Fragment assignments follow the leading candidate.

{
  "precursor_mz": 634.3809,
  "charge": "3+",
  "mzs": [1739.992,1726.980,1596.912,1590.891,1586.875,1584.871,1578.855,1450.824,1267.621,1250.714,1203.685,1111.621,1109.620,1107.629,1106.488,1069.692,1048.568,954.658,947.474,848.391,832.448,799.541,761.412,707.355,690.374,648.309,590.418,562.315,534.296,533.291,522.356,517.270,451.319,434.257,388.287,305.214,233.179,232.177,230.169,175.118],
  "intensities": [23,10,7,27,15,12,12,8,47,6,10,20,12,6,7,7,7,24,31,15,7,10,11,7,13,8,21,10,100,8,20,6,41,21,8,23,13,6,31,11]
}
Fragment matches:
451.32	y1
947.47	b6
954.66	y3
305.21	tag ion
434.26	b1
690.37	b3
761.41	b4
562.32	b2
1450.82	b8
832.45	b5
1069.69	y4
First choice: [TMTpro]-EQQAADAK[TMTpro]K[TMTpro] (99%)
Molecular formula: C64[13C]21H144N16[15N]6O25 | Theoretical neutral mass: 1900.1200 Da | Mass error: +0.5 ppm | Intensity explained: 29% | Cleavages seen: 7 of 8 | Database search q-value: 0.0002 | From protein: ADP-ribosylation factor GTPase-activating protein 2 (Arfgap2, Q99K28) | Residues: 255-263

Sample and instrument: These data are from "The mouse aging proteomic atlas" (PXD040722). The sample was taken from Mus musculus. Experimental condition: strain: C57BL/6J; genotype: wild type; mixed in run: ages 6, 15, 24 and 30 months. Proteolytic enzyme: trypsin. Instrument used: Orbitrap Fusion Lumos.